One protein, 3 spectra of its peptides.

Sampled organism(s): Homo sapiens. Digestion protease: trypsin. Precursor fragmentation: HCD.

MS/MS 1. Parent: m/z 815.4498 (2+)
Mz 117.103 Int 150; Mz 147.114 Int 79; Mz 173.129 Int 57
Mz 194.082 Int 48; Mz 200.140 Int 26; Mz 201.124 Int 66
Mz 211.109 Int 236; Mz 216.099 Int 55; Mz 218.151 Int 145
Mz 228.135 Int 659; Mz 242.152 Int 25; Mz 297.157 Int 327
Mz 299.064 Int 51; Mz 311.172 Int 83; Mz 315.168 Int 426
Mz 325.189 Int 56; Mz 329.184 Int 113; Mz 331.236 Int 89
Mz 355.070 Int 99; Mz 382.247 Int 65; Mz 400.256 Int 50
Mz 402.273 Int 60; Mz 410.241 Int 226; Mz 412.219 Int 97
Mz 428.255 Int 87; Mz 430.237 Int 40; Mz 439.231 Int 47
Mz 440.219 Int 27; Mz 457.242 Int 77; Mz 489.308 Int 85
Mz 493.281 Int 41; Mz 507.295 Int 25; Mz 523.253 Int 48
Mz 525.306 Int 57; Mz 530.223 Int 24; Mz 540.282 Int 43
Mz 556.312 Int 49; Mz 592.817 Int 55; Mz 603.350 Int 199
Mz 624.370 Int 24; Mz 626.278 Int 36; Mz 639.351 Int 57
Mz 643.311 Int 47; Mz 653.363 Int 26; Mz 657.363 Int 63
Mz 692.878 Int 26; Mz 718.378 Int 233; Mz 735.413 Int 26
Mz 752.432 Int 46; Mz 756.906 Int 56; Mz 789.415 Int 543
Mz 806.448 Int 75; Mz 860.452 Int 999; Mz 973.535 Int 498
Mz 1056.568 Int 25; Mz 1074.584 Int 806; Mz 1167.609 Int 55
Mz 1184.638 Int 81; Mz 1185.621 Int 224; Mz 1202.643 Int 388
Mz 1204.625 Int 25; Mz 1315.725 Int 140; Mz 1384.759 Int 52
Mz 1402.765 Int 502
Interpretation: VQSLQTLAAN(+0.98)NSALAK
Conf.: near certain, 98%
Runners-up: n/a
Matched peaks: 147.114 -> y1+ | 200.140 -> a2+ | 201.124 -> y2-NH3+ | 211.109 -> b2-NH3+ | 216.099 -> internal QS | 218.151 -> y2+ | 228.135 -> b2+ | 242.152 -> internal LQ | 297.157 -> b3-H2O+ | 311.172 -> internal QSL-H2O | 315.168 -> b3+ | 329.184 -> internal QSL | 331.236 -> y3+ | 400.256 -> a4+ | 402.273 -> y4+ | 410.241 -> b4-H2O+ | 428.255 -> b4+ | 457.242 -> internal QSLQ | 489.308 -> y5+ | 556.312 -> b5+ | 592.817 -> y12-H2O++ | 603.350 -> y6+ | 639.351 -> b6-H2O+ | 657.363 -> b6+ | 692.878 -> y14-H2O++ | 718.378 -> y7+ | 752.432 -> b7-H2O+ | 756.906 -> y15-H2O++ | 789.415 -> y8+ | 806.448 -> precursor-H2O++ | 860.452 -> y9+ | 973.535 -> y10+ | 1056.568 -> y11-H2O+ | 1074.584 -> y11+ | 1184.638 -> y12-H2O+ | 1185.621 -> y12-NH3+ | 1202.643 -> y12+ | 1315.725 -> y13+ | 1384.759 -> y14-H2O+ | 1402.765 -> y14+

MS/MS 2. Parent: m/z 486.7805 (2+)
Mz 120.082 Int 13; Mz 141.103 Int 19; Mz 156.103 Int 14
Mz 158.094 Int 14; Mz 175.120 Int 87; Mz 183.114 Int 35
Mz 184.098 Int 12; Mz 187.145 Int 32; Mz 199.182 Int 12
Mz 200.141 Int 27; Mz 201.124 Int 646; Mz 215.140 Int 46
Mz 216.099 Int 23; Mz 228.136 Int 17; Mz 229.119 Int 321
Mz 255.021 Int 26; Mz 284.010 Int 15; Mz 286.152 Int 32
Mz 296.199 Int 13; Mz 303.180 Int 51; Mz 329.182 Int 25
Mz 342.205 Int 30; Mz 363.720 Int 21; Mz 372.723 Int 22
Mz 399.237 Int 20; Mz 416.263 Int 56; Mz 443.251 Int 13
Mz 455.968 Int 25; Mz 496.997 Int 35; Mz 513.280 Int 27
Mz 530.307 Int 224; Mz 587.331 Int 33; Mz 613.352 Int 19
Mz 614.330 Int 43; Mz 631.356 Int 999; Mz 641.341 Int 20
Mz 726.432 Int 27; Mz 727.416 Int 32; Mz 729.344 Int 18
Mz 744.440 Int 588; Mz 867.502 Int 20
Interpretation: N(+0.98)LITNLQR
Conf.: near certain, 99%
Runners-up: n/a
Matched peaks: 158.094 -> y1-NH3+ | 175.120 -> y1+ | 187.145 -> internal IT-CO | 200.141 -> internal NL-CO | 201.124 -> a2+ | 215.140 -> internal IT | 216.099 -> internal TN | 228.136 -> internal NL | 229.119 -> b2+ | 286.152 -> y2-NH3+ | 303.180 -> y2+ | 329.182 -> internal ITN | 342.205 -> b3+ | 363.720 -> y6-H2O++ | 372.723 -> y6++ | 399.237 -> y3-NH3+ | 416.263 -> y3+ | 443.251 -> b4+ | 513.280 -> y4-NH3+ | 530.307 -> y4+ | 614.330 -> y5-NH3+ | 631.356 -> y5+ | 726.432 -> y6-H2O+ | 727.416 -> y6-NH3+ | 744.440 -> y6+

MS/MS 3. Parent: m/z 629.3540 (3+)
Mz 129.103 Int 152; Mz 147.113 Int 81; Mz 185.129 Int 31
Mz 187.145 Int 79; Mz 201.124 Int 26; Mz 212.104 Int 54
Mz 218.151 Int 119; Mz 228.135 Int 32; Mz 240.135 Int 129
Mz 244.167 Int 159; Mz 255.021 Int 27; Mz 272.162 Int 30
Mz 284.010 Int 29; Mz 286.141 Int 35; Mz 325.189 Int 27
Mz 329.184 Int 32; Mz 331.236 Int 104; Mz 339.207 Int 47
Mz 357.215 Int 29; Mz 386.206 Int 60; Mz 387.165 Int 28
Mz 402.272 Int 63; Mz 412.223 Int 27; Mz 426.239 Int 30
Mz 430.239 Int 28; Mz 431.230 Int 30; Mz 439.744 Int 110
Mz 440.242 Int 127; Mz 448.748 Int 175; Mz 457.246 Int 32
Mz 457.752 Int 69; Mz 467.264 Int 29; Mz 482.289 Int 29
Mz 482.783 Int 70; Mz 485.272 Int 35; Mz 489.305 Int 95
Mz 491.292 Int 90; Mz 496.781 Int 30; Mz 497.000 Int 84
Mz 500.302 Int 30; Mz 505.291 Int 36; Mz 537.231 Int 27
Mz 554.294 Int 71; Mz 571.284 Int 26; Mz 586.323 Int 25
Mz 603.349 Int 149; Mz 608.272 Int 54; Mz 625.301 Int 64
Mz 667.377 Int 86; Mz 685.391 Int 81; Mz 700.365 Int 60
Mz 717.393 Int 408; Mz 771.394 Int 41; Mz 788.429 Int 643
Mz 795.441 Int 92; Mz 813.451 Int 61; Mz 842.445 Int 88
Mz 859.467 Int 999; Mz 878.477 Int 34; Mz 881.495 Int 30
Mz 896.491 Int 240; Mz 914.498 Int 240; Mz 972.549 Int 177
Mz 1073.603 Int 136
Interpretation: EKVQSLQTLAANNSALAK
Conf.: near certain, 99%
Runners-up: n/a
Matched peaks: 129.103 -> y1-H2O+ | 147.113 -> y1+ | 185.129 -> internal LA | 201.124 -> y2-NH3+ | 218.151 -> y2+ | 228.135 -> internal VQ | 240.135 -> b2-H2O+ | 272.162 -> internal SAL | 329.184 -> internal QSL | 331.236 -> y3+ | 339.207 -> b3-H2O+ | 357.215 -> b3+ | 386.206 -> y8-NH3++ | 387.165 -> internal ANNS | 402.272 -> y4+ | 430.239 -> y9++ | 448.748 -> b8-H2O++ | 457.246 -> internal QSLQ | 457.752 -> b8++ | 467.264 -> b4-H2O+ | 485.272 -> b4+ | 489.305 -> y5+ | 505.291 -> b9-H2O++ | 554.294 -> b5-H2O+ | 586.323 -> y6-NH3+ | 603.349 -> y6+ | 667.377 -> b6-H2O+ | 685.391 -> b6+ | 700.365 -> y7-NH3+ | 717.393 -> y7+ | 788.429 -> y8+ | 795.441 -> b7-H2O+ | 813.451 -> b7+ | 842.445 -> y9-NH3+ | 859.467 -> y9+ | 896.491 -> b8-H2O+ | 914.498 -> b8+ | 972.549 -> y10+ | 1073.603 -> y11+

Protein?
Collectin-12 (COLEC12, Q5KU26).

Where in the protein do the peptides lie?
NLITNLQR (218-225), EKVQSLQTLAANNSALAK (260-277), VQSLQTLAANNSALAK (262-277).

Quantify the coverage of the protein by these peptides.
Covered residues: 26/742 (4%).